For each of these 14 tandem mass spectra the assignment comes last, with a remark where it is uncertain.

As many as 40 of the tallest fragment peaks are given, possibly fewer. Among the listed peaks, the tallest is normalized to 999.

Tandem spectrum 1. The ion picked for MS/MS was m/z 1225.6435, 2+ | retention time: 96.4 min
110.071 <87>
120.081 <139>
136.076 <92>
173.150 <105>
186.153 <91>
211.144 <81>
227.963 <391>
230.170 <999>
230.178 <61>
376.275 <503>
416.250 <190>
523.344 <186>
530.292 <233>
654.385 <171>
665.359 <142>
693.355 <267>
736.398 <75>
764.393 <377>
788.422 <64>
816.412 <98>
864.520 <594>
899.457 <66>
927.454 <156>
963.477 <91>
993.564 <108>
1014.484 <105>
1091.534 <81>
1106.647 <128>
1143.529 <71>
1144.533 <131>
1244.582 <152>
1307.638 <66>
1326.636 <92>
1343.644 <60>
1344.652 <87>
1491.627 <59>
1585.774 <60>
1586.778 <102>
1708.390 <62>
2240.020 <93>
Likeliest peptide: (+229.16)-WNYAYSETVIEPLMFK(+229.16) picked at isotope +1
Confidence: 99%
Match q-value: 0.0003; Source protein: Eukaryotic translation initiation factor 3 subunit A (eIF3a, Q9VN25); Observed mass: 2449.272 Da (M+1 peak); Order taken from the database: P12-L13
Peak annotations: {"imm F": 120.081, "imm Y": 136.076, "PL internal": 211.144, "whole tag": 230.170, "y1": 376.275, "b1": 416.250, "y2": 523.344, "b2": 530.292, "y3": 654.385, "a3": 665.359, "b3": 693.355, "a4": 736.398, "b4": 764.393, "y5": 864.520, "a5": 899.457, "b5": 927.454, "y6": 993.564, "b6": 1014.484, "y7": 1106.647, "b7": 1143.529, "b7 isotope": 1144.533, "b8": 1244.582, "b9": 1343.644, "b9 isotope": 1344.652, "b11": 1585.774, "b11 isotope": 1586.778}

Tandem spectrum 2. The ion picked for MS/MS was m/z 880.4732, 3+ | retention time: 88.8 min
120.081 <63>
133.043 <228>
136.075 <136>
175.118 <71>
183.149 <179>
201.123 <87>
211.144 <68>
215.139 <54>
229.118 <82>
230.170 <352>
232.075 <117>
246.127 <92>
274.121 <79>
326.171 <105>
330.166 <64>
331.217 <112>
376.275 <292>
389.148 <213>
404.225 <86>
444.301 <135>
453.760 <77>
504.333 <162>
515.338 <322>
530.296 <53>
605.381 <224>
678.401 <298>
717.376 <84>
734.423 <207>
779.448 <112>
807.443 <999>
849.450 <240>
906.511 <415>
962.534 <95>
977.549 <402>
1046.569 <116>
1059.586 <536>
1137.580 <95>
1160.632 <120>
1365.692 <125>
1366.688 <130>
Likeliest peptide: (+229.16)-TLAYEVAC(+57.02)LDITPLDETQK(+229.16) picked at isotope +1
Confidence: 99%
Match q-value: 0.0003; Source protein: DNA damage-binding protein 1 (pic, Q9XYZ5); Observed mass: 2638.398 Da (M+1 peak); Order taken from the database: L9-D10
Peak annotations: {"imm C(cam)": 133.043, "imm Y": 136.075, "PL-CO internal": 183.149, "EV-CO internal": 201.123, "PL internal": 211.144, "IT internal": 215.139, "EV internal": 229.118, "whole tag": 230.170, "AC(+57.02) internal": 232.075, "C(+57.02)L-CO internal": 246.127, "C(+57.02)L internal": 274.121, "PLD internal": 326.171, "DIT internal": 330.166, "b1": 331.217, "y1": 376.275, "C(+57.02)LD internal": 389.148, "b2": 444.301, "y2": 504.333, "b3": 515.338, "y7++": 530.296, "y3": 605.381, "b4": 678.401, "y4": 734.423, "a5": 779.448, "b5": 807.443, "y5": 849.450, "b6": 906.511, "y6": 962.534, "b7": 977.549, "y7": 1059.586, "b8": 1137.580, "y8": 1160.632, "b10": 1365.692, "b10 isotope": 1366.688}

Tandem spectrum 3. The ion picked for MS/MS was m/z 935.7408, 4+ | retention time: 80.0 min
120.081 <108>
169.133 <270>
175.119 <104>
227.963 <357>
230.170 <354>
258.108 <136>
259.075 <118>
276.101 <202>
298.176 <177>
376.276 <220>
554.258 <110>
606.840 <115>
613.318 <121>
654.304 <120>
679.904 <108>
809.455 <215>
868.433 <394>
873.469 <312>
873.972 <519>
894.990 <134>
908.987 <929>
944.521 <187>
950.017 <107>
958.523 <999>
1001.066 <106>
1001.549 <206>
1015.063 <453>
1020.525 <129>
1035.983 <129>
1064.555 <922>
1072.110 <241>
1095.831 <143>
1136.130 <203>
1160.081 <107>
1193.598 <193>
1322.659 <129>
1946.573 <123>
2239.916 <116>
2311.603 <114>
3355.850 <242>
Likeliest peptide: (+229.16)-LAQTGSVDK(+229.16)EEEAVIIEM(+15.99)QEPVTLTFAC(+57.02)R picked at isotope +1
Confidence: 90%
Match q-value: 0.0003; Source protein: Proliferating cell nuclear antigen (PCNA, P17917); Observed mass: 3738.934 Da (M+1 peak); Order taken from the database: L1-D8, I16-E17, M18-Q19, P21-V22, T23-L24, T25-C28
Peak annotations: {"imm F": 120.081, "y1": 175.119, "whole tag": 230.170, "QE internal": 258.108, "M(+15.99)Q internal": 276.101, "PVT internal": 298.176, "y5": 654.304, "b9++": 679.904, "y7": 868.433, "b12++": 873.469, "b12++ isotope": 873.972, "b13++": 908.987, "b14-NH3++": 950.017, "b14++": 958.523, "b8": 1001.549, "b15++": 1015.063, "y9": 1064.555, "b17++": 1136.130, "y10": 1193.598}

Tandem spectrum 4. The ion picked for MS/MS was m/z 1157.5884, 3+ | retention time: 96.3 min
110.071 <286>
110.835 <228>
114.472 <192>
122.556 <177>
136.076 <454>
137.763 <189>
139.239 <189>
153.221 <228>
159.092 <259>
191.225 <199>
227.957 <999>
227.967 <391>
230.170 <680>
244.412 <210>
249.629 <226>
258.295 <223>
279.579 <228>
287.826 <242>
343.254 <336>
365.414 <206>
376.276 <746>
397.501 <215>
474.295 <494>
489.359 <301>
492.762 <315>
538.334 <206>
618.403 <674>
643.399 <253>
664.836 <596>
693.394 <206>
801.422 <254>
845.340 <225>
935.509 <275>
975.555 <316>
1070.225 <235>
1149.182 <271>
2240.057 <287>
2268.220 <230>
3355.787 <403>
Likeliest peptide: (+229.16)-LMPNAGNGC(+57.02)TLENYTWTQTLEEVELK(+229.16) picked at isotope +1
Confidence: 60%
Observed mass: 3469.743 Da (M+1 peak)
Peak annotations: {"imm Y": 136.076, "imm W": 159.092, "whole tag": 230.170, "b1": 343.254, "y1": 376.276, "b2": 474.295, "y2": 489.359, "y3": 618.403, "y6": 975.555}

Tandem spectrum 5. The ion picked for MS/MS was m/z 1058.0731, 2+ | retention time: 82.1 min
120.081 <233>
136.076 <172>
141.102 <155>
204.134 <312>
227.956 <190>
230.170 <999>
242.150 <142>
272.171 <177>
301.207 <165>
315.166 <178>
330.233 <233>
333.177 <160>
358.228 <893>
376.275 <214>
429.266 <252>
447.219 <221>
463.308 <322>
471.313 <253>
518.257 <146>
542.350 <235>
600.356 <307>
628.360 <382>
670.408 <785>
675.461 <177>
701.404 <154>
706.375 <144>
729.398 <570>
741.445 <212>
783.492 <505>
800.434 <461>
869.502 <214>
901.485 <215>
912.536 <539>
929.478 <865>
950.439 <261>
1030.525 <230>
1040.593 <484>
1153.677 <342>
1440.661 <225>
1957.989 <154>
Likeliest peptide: (+229.16)-QYGQEDFLNDLVSK(+229.16) picked at isotope +1
Confidence: 55%
Other contenders: (+229.16)-QYGQEDFLN(+0.98)DLVSK(+229.16) - 10%
The 1 Da shift has two readings: isotope or deamidation.
Observed mass: 2114.132 Da (M+1 peak)
Peak annotations under the best match: {"imm F": 120.081, "imm Y": 136.076, "whole tag": 230.170, "a1": 330.233, "b1": 358.228, "y1": 376.275, "y2": 463.308, "y4": 675.461, "b4": 706.375, "b6": 950.439}

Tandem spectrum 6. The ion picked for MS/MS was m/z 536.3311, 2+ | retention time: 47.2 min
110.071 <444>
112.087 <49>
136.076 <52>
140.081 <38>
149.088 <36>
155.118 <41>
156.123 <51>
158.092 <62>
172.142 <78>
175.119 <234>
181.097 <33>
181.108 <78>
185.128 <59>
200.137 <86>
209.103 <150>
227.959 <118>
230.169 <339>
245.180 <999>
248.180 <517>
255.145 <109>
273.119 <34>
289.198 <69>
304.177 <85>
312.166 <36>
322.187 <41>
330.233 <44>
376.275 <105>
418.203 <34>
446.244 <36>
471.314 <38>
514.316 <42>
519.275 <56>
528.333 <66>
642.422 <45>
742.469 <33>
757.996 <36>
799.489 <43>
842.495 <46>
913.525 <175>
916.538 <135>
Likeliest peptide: (+229.16)-GAIGLTGPR picked at isotope +1
Confidence: 85%
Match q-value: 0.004; Observed mass: 1070.648 Da (M+1 peak); Order taken from the database: G1-I3, L5-T6
Peak annotations: {"imm R-NH3": 112.087, "y1-NH3": 158.092, "y1": 175.119, "whole tag": 230.169, "y2-NH3": 255.145, "y3-NH3": 312.166, "a2": 330.233, "b3": 471.314, "b4": 528.333, "b6": 742.469, "b7": 799.489}

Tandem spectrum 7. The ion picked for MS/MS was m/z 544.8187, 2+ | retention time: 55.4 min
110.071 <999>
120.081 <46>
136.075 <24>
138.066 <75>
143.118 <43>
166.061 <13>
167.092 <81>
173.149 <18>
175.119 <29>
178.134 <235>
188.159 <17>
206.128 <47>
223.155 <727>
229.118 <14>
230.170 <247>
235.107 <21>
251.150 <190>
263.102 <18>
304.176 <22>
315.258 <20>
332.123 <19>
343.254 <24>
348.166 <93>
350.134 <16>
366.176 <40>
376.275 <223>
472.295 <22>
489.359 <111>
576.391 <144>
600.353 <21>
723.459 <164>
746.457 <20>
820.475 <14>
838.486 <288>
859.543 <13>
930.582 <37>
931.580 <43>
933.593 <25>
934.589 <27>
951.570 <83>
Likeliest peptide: HIDFSLK(+229.16)
Confidence: 99%
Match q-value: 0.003; Source protein: Small ribosomal subunit protein uS4 (RpS9, P55935); Observed mass: 1087.623 Da; Order taken from the database: none
Peak annotations: {"imm H": 110.071, "imm F": 120.081, "a2": 223.155, "ID internal": 229.118, "whole tag": 230.170, "FS internal": 235.107, "b2": 251.150, "DF internal": 263.102, "DFS-H2O internal": 332.123, "b3-H2O": 348.166, "DFS internal": 350.134, "b3": 366.176, "y1": 376.275, "y2": 489.359, "y3": 576.391, "y4": 723.459, "y5-H2O": 820.475, "y5": 838.486, "y6": 951.570}

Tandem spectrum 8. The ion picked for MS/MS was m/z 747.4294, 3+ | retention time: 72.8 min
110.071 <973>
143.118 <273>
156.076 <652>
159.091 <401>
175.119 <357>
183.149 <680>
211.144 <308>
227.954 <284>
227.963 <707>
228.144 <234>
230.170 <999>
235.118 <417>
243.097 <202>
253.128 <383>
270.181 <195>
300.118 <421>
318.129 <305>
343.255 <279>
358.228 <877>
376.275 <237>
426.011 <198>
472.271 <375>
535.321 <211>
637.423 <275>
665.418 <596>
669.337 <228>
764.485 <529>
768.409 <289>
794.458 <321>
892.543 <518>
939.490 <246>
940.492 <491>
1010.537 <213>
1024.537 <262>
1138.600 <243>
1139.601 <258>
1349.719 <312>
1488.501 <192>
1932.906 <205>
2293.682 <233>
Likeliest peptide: (+229.16)-QPPLVQPIQEIVTAQH(+57.02)R
Confidence: 70%
Observed mass: 2239.266 Da
Peak annotations: {"imm H": 110.071, "y1": 175.119, "whole tag": 230.170, "b1": 358.228, "PPLVQ internal": 535.321, "a4": 637.423, "b4": 665.418, "y5": 669.337, "b5": 764.485, "y6": 768.409, "b6": 892.543, "y8": 1010.537, "y9": 1138.600, "y9 isotope": 1139.601}

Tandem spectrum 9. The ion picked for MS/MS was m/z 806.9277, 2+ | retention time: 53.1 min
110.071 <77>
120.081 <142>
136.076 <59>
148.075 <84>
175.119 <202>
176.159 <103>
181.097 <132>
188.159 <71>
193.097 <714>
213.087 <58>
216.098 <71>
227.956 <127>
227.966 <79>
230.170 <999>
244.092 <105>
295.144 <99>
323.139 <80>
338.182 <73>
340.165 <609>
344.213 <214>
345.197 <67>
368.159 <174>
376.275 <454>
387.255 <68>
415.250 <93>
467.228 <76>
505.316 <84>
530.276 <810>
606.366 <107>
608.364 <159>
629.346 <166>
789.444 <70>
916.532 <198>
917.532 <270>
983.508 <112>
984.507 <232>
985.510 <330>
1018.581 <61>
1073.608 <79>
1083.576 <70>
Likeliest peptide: (+229.16)-NADVPYDTMK(+229.16) picked at isotope +1
Confidence: 99%
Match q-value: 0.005; Source protein: LD23647p (Dmel\CG5787, Q9VK59); Observed mass: 1611.841 Da (M+1 peak); Order taken from the database: P5-D7, T8-M9
Peak annotations: {"imm Y": 136.076, "whole tag": 230.170, "b1": 344.213, "y1": 376.275, "a2": 387.255, "b2": 415.250, "b3": 530.276, "y3": 608.364, "b4": 629.346, "y6": 983.508, "y6 isotope": 984.507}

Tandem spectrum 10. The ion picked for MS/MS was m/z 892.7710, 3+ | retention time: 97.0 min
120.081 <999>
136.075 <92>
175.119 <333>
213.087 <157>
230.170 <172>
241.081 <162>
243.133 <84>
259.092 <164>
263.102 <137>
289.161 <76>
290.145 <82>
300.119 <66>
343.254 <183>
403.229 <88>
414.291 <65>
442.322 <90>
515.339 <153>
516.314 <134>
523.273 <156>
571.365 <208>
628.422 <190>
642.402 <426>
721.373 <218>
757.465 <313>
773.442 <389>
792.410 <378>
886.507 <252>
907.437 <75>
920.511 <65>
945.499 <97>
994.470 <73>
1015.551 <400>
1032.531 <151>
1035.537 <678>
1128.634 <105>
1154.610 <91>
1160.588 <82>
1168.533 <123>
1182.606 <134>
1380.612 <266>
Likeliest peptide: (+229.16)-LVEAMFDFLPDSSSDAPTPHGGR picked at isotope +1
Confidence: 99%
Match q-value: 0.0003; Source protein: Myosin-VIIa (ck, Q9V3Z6); Observed mass: 2675.291 Da (M+1 peak); Order taken from the database: P10-D11, P17-T18, P19-H20
Peak annotations: {"imm F": 120.081, "y1": 175.119, "PD internal": 213.087, "whole tag": 230.170, "FD internal": 263.102, "y3": 289.161, "PDS internal": 300.119, "b1": 343.254, "b2": 442.322, "y5": 523.273, "b3": 571.365, "b4": 642.402, "y7": 721.373, "b5": 773.442, "y8": 792.410, "y9": 907.437, "b6": 920.511, "y10": 994.470, "b7": 1035.537, "a8": 1154.610, "y12": 1168.533, "b8": 1182.606, "y14": 1380.612}

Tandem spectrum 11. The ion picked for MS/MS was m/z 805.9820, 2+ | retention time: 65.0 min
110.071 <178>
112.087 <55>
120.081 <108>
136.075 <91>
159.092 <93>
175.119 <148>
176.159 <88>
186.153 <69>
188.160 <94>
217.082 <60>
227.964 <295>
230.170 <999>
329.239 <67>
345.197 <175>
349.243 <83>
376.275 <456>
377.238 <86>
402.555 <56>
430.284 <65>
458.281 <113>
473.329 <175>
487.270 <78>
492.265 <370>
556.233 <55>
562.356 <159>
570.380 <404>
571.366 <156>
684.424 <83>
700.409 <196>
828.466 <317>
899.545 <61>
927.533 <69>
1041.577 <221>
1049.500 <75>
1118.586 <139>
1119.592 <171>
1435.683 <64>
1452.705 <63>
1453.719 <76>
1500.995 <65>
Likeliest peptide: (+229.16)-DLLQ(+0.98)QVNPPK(+229.16)
Confidence: 98%
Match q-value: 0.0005; Observed mass: 1609.949 Da; Order taken from the database: none
Peak annotations: {"whole tag": 230.170, "b1": 345.197, "y1": 376.275, "a2": 430.284, "b2": 458.281, "y2": 473.329, "y3": 570.380, "b3": 571.366, "y4": 684.424, "b4": 700.409, "b5": 828.466, "a6": 899.545, "b6": 927.533, "b7": 1041.577}

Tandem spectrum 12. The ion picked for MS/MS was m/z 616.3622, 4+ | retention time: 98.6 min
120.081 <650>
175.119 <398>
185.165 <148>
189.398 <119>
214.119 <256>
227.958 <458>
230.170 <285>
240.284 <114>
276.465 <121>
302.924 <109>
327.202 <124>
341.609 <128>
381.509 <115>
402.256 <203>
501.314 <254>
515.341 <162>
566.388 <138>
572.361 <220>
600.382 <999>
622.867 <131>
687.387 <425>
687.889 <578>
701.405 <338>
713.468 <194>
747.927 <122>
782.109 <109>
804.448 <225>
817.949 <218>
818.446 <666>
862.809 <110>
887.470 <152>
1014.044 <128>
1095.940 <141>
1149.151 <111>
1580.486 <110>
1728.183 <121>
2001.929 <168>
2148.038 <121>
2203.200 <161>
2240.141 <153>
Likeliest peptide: (+229.16)-ATLGEADK(+229.16)EFNLIVNLVR picked at isotope +2
Confidence: 98%
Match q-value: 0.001; Source protein: Alpha-actinin, sarcomeric (Actn, P18091); Observed mass: 2461.420 Da (M+2 peak); Order taken from the database: A1-T2, A6-D7, F10-N11, N15-V17
Peak annotations: {"imm F": 120.081, "y1": 175.119, "VN internal": 214.119, "whole tag": 230.170, "IVN internal": 327.202, "b2": 402.256, "y4": 501.314, "b3": 515.341, "b4": 572.361, "y5": 600.382, "b8++": 622.867, "b9++": 687.387, "b9++ isotope": 687.889, "b5": 701.405, "y6": 713.468, "b11++": 817.949, "b11++ isotope": 818.446, "b7": 887.470}

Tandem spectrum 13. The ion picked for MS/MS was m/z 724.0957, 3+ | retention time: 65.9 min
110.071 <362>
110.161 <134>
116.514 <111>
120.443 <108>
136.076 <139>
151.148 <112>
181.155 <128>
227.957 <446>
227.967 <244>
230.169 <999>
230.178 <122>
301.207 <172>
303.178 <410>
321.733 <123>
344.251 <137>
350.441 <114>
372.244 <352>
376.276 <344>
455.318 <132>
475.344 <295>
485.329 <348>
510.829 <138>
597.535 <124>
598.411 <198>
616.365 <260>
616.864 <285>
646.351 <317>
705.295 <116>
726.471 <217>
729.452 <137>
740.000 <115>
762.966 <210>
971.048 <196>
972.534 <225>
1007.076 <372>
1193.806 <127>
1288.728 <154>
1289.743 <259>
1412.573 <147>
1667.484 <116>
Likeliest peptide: (+229.16)-AALIQPDK(+229.16)LDTIEQR picked at isotope +1
Confidence: 99%
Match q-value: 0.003; Source protein: Dynactin subunit 2 (DCTN2-p50, Q7K2D2); Observed mass: 2169.265 Da (M+1 peak); Order taken from the database: P6-D7, K8-D10, T11-E13, Q14-R15
Peak annotations: {"whole tag": 230.169, "b1": 301.207, "y2": 303.178, "a2": 344.251, "b2": 372.244, "b3": 485.329, "b4": 598.411, "y8++": 616.365, "y8++ isotope": 616.864, "y5": 646.351, "b5": 726.471}

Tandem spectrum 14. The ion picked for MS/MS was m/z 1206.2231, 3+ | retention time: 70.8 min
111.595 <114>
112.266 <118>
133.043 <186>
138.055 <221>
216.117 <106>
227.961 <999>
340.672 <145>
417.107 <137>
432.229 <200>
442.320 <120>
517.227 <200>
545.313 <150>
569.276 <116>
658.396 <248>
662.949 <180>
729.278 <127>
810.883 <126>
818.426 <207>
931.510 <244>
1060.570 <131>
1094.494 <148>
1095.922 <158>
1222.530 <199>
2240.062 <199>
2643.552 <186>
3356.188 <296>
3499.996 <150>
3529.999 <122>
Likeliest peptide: (+229.16)-SDIIC(+57.02)LQQSC(+57.02)PPPIAGC(+57.02)HEEPISGFC(+57.02)C(+57.02)PR picked at isotope +2
Confidence: 55%
Observed mass: 3615.647 Da (M+2 peak)
Peak annotations: {"imm C(cam)": 133.043, "b2": 432.229, "b3": 545.313, "b4": 658.396, "b5": 818.426, "b6": 931.510, "y10": 1222.530}

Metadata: The sample was obtained from Drosophila melanogaster. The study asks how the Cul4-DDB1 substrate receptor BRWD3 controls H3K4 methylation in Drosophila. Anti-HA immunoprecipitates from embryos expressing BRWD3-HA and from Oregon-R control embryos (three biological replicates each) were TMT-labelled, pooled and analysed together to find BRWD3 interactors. Experimental condition: material: embryos; time: 18-24 h after egg laying; extract: anti-HA immunoprecipitation; mixed conditions: BRWD3-HA IP and Oregon-R control IP, 3 replicates each. Proteolysis: trypsin. For these measurements the instrument was Orbitrap Fusion and fragmentation was done by HCD.